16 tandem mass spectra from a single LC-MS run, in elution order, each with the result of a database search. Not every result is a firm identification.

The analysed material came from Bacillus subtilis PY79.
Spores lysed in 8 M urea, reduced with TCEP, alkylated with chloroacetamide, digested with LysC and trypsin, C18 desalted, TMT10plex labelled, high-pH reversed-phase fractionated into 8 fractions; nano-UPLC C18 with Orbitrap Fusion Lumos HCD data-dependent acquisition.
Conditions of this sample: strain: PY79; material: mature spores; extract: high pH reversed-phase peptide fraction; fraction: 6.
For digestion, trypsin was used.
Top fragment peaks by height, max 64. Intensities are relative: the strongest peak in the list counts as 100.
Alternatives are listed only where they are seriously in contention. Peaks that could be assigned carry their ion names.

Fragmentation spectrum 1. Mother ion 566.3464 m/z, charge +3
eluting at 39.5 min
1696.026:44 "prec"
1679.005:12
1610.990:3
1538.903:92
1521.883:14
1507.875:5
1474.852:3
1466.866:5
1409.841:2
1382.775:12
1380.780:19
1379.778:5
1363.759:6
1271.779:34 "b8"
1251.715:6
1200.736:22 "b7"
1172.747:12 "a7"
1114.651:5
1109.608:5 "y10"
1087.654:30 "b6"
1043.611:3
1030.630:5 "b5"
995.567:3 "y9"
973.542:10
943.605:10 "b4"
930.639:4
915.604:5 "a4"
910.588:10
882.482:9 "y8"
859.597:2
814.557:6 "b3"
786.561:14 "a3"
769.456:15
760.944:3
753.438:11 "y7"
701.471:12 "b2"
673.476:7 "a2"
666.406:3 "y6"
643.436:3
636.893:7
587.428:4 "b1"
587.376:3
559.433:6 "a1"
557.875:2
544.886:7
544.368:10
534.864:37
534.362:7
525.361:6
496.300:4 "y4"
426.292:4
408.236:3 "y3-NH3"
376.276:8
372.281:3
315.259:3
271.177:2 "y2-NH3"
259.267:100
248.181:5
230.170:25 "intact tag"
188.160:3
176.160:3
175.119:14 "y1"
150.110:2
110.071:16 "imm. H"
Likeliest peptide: (+229.16)-K(+229.16)NIESGIAHIR with an M+1 precursor
Posterior probability: 0.99

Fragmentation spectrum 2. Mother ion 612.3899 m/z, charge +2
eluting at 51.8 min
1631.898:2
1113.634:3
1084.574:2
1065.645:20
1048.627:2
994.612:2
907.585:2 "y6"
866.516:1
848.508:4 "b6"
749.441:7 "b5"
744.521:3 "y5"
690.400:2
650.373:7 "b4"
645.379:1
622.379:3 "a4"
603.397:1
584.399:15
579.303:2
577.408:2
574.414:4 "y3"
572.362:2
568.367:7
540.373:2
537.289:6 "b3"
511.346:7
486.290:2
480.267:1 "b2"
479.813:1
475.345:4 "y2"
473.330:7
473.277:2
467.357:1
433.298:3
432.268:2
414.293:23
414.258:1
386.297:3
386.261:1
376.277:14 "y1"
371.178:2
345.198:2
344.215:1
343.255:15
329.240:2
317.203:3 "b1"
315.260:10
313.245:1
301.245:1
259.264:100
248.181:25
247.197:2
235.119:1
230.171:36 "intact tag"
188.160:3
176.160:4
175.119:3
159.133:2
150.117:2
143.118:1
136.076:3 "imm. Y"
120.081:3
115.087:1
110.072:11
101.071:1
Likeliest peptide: (+229.16)-SYGIVVK(+229.16)
Posterior probability: 0.85

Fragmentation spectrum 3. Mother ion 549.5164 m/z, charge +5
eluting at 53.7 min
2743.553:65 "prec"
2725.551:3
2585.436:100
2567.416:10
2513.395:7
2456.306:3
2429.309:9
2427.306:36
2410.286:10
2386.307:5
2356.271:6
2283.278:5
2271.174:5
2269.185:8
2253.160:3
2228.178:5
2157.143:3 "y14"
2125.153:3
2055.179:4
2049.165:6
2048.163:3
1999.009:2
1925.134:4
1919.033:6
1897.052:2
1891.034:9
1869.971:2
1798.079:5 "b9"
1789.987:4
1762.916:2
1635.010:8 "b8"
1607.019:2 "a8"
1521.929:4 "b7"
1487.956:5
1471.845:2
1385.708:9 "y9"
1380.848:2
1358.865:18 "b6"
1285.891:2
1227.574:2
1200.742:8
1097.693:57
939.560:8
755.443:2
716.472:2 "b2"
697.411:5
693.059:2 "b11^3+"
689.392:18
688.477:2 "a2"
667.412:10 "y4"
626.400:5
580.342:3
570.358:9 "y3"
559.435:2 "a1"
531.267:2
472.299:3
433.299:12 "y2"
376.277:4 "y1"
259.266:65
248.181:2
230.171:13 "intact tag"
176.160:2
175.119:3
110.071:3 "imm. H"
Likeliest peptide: (+229.16)-K(+229.16)EGLK(+229.16)DYLYQEPHGK(+229.16) plus a sodium ion in place of a proton (+21.982 Da), site not determined
Posterior probability: 0.40

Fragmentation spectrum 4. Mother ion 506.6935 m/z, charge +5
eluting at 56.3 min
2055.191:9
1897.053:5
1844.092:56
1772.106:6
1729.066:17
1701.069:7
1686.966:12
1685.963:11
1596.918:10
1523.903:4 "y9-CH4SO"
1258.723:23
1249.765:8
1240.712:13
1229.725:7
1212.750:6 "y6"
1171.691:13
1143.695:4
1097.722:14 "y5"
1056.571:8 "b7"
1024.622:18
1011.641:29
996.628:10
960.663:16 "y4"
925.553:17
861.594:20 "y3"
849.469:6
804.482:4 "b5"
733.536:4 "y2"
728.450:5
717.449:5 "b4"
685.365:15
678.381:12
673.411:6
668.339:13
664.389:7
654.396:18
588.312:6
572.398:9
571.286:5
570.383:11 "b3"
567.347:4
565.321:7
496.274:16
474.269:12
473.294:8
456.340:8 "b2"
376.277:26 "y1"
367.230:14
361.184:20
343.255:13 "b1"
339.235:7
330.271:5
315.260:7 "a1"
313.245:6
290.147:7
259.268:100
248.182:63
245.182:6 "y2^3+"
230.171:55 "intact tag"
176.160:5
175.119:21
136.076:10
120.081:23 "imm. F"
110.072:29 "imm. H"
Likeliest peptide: (+229.16)-LLNFSHDM(+15.99)IN(+0.98)HVQK(+229.16)K(+229.16) with an M+1 precursor
Posterior probability: 0.80
Also possible: (+229.16)-LLNFSHDM(+15.99)INHVQK(+229.16)K(+229.16) with an M+2 precursor 0.10
The extra dalton could be deamidation or an isotope peak.

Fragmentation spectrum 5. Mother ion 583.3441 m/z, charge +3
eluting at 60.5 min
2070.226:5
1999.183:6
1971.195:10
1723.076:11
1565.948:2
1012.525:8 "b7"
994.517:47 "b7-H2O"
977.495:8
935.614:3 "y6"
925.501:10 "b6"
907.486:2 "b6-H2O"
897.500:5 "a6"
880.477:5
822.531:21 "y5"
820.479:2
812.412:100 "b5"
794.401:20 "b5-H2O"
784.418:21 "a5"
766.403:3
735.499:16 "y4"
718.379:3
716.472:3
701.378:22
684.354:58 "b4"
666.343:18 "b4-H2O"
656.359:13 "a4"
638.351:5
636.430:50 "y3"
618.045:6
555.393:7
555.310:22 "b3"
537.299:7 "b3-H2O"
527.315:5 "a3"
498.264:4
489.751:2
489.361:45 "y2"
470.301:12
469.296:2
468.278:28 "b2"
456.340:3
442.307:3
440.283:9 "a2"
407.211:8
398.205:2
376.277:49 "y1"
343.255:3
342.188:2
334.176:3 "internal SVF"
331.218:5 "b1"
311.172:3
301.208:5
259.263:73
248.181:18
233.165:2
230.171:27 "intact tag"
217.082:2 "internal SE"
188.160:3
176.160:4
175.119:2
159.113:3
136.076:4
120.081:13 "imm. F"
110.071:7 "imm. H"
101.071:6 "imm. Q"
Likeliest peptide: (+229.16)-THSEQLSVFLK(+229.16) with an M+1 precursor
Posterior probability: 0.99

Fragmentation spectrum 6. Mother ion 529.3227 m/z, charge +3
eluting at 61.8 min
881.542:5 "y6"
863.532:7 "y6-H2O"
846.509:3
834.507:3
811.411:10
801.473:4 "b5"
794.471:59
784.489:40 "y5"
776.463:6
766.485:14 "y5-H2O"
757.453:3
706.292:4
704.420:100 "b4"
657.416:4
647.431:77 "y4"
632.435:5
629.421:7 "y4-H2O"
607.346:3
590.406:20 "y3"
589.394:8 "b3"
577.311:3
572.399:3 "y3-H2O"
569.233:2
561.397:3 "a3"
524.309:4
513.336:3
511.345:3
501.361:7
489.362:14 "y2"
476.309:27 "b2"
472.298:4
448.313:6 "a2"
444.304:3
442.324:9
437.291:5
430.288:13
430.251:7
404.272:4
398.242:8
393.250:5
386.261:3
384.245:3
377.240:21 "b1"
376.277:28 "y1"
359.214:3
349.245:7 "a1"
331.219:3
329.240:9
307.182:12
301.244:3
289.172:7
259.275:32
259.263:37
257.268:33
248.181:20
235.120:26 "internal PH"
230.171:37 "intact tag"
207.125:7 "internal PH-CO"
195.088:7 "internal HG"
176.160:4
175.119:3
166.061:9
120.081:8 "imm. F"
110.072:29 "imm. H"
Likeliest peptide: (+229.16)-FVIDPHGTLK(+229.16) with an M+1 precursor
Posterior probability: 0.99

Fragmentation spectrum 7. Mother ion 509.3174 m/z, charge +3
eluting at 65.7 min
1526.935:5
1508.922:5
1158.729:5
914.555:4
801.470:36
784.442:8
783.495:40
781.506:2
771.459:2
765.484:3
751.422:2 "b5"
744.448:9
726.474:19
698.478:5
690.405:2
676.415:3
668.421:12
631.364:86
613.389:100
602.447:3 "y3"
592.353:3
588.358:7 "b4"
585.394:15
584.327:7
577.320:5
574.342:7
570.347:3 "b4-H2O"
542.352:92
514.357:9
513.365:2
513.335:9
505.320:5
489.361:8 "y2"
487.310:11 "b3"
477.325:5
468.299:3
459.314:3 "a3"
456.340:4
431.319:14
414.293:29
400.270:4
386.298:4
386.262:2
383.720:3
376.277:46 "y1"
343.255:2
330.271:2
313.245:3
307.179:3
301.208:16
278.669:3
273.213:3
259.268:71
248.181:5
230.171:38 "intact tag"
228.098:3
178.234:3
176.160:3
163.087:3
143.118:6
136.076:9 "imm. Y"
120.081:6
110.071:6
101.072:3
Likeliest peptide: (+229.16)-VASTYTALIK(+229.16) with an M+1 precursor
Posterior probability: 0.90

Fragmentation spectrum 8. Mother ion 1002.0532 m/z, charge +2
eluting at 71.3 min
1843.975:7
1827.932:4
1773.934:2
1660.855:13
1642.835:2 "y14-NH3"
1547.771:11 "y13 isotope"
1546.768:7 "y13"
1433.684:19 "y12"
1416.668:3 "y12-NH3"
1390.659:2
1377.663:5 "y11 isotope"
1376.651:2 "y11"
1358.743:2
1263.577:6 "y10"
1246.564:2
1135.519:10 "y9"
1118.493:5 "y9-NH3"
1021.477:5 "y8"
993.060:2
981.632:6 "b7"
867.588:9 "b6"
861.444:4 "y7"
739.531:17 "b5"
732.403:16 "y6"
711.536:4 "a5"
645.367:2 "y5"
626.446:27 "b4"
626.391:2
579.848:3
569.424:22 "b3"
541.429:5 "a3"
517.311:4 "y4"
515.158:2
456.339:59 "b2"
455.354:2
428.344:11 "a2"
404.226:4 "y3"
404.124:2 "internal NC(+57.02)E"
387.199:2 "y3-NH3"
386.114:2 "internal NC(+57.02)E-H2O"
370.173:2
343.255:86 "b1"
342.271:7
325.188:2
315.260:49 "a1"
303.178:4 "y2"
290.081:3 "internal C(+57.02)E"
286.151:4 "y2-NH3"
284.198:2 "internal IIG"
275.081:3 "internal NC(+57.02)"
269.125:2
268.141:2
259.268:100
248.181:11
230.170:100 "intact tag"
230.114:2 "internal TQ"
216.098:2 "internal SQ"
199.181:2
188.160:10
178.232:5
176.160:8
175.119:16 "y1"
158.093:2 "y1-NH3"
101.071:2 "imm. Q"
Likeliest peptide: (+229.16)-IIIGLQNC(+57.02)ESQLTQR with an M+1 precursor
Posterior probability: 0.99

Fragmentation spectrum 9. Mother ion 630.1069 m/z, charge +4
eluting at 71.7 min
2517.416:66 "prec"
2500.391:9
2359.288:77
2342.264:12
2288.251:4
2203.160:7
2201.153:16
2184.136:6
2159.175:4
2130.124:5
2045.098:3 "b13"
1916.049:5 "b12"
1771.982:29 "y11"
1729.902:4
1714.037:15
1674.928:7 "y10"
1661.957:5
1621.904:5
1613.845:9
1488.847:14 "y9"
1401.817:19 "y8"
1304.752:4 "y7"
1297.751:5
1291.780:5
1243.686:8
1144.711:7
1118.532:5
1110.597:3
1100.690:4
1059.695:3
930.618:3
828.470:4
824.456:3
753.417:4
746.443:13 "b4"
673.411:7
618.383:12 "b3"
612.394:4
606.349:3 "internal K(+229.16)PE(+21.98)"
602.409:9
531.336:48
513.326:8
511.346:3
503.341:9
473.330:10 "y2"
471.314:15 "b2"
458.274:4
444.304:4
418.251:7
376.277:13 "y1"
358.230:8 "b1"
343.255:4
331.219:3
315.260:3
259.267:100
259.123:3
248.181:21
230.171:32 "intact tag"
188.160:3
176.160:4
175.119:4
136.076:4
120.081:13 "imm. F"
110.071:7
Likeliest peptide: (+229.16)-QLFQPWSPPK(+229.16)PEEPK(+229.16) with a sodium ion in place of a proton (+21.982 Da); the site is not settled
Posterior probability: 0.90

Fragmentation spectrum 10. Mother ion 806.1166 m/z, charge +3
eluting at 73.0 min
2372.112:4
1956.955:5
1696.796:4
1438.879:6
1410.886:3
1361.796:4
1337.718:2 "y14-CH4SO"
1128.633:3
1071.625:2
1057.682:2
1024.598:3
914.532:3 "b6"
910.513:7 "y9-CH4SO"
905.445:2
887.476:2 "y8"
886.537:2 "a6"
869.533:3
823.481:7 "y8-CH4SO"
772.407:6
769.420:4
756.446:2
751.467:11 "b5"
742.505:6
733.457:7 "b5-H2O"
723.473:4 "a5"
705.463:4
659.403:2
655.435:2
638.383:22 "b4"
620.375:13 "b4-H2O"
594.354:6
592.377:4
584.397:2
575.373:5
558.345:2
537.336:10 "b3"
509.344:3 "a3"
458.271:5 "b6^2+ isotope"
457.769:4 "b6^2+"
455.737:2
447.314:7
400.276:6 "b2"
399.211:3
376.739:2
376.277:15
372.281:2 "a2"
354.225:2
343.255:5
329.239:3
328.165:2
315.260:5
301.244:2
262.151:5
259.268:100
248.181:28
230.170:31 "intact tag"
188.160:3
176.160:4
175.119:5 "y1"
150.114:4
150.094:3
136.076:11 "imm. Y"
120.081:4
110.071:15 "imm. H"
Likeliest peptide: (+229.16)-GLHTLYVGGEALSPALM(+15.99)NAVR with an M+2 precursor
Posterior probability: 0.75

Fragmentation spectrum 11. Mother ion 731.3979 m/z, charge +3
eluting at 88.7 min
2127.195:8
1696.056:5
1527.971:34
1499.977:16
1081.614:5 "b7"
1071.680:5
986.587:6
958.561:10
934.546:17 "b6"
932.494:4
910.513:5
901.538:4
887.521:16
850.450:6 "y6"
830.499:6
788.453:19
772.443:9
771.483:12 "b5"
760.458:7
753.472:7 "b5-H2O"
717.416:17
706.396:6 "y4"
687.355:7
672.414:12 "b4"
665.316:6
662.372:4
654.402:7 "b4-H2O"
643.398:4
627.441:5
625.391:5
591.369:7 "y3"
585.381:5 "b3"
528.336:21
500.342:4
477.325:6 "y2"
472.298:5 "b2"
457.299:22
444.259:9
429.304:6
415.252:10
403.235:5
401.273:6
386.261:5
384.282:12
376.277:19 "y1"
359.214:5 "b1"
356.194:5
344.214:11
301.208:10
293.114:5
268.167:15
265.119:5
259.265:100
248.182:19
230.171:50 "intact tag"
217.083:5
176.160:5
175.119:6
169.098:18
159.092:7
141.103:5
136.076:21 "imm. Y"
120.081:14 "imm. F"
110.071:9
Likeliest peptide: (+229.16)-ELLSVYFIM(+15.99)GSN(+0.98)NTK(+229.16) with an M+1 precursor
Posterior probability: 0.85

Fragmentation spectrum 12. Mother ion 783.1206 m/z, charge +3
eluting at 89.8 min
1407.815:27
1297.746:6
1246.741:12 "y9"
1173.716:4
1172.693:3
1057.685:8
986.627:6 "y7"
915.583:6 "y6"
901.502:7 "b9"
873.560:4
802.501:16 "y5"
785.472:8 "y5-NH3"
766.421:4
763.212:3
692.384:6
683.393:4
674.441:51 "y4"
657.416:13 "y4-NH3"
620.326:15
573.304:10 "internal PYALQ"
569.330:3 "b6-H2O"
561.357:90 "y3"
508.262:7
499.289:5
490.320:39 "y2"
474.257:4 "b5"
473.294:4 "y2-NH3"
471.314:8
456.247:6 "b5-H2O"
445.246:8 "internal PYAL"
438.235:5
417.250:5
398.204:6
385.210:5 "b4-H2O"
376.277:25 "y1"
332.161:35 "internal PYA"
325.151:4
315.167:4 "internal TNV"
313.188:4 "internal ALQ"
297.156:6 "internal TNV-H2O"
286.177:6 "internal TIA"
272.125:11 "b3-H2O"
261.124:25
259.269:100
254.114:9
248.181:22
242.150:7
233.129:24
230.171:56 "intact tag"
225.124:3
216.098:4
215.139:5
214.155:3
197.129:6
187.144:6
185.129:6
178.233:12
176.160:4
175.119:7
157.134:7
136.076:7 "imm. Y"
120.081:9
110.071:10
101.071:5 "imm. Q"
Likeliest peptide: TSTIALTNVTVPYALQIANK(+229.16)
Posterior probability: 0.99

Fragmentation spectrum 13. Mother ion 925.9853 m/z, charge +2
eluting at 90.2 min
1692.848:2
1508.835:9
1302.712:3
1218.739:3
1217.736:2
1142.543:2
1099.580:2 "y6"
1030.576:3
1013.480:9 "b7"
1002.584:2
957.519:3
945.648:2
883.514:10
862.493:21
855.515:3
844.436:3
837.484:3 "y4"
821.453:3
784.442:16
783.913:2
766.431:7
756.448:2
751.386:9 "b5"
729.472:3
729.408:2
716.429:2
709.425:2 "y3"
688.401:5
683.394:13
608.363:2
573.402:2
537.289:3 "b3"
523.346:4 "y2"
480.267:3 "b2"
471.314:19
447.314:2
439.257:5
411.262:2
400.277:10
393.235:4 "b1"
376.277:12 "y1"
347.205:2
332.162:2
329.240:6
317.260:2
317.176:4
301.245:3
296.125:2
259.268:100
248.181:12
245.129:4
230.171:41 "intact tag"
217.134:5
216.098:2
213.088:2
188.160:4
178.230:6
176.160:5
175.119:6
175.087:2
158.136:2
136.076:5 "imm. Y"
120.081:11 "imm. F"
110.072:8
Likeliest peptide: (+229.16)-YSGVDFDQWFK(+229.16) with an M+1 precursor
Posterior probability: 0.90

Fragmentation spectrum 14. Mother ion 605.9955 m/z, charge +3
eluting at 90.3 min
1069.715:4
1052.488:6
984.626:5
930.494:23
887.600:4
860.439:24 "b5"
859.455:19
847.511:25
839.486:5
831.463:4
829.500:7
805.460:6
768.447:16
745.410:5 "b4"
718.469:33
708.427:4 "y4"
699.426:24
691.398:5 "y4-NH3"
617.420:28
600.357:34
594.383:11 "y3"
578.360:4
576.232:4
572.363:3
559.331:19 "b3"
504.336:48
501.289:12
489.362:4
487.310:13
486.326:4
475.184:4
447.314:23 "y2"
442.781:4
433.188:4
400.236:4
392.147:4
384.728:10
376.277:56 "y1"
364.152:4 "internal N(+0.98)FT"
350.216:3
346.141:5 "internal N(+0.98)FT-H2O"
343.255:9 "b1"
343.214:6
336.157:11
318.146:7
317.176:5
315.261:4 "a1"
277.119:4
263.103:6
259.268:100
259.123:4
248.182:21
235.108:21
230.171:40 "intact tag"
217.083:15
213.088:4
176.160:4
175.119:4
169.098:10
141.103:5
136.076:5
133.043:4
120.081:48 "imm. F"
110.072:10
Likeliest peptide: (+229.16)-ITN(+0.98)WN(+0.98)FTNFAK(+229.16)
Posterior probability: 0.90
Also possible: (+229.16)-ITN(+0.98)WNFTNFAK(+229.16) with an M+1 precursor 0.05
The extra dalton could be deamidation or an isotope peak.

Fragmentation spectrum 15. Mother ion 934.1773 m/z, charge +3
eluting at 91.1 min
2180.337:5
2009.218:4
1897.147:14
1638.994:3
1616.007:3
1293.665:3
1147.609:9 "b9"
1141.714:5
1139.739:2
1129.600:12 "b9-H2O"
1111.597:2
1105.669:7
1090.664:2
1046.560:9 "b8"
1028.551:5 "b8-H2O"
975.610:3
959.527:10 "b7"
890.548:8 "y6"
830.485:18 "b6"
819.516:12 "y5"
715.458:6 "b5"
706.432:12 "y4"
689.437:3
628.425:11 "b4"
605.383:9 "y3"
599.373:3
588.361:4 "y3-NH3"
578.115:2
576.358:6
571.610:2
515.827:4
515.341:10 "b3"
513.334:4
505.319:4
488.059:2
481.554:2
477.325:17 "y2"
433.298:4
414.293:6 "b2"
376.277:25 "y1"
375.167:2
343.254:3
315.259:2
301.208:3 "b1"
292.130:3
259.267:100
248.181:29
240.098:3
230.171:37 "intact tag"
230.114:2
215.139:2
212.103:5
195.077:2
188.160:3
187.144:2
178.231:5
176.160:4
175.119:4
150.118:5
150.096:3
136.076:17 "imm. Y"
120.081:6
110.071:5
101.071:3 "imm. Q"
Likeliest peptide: (+229.16)-ALTISDESTYQTLQQALTQTK(+229.16) with an M+2 precursor
Posterior probability: 0.80
Also possible: (+229.16)-ALTISDESTYQTLQ(+0.98)QALTQTK(+229.16) with an M+1 precursor 0.05; (+229.16)-ALTISDESTYQ(+0.98)TLQQALTQTK(+229.16) with an M+1 precursor 0.05
The extra dalton could be deamidation or an isotope peak.

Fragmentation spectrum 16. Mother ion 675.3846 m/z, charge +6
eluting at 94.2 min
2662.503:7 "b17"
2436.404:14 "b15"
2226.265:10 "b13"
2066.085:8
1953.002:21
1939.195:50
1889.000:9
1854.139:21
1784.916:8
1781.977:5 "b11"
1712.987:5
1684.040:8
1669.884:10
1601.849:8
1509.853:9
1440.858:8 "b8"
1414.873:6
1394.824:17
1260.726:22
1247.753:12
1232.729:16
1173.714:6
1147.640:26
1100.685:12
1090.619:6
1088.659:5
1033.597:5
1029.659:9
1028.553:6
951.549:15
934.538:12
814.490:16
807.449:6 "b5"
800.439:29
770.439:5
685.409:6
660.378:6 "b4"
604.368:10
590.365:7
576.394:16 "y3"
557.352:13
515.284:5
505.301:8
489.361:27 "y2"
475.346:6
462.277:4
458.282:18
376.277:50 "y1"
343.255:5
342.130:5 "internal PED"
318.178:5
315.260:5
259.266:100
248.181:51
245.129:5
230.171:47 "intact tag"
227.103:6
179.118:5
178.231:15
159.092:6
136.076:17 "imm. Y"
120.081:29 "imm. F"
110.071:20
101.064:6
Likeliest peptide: (+229.16)-EITSFYLK(+229.16)PEDSK(+229.16)PLPEFQAGQYISIK(+229.16) with an M+2 precursor
Posterior probability: 0.80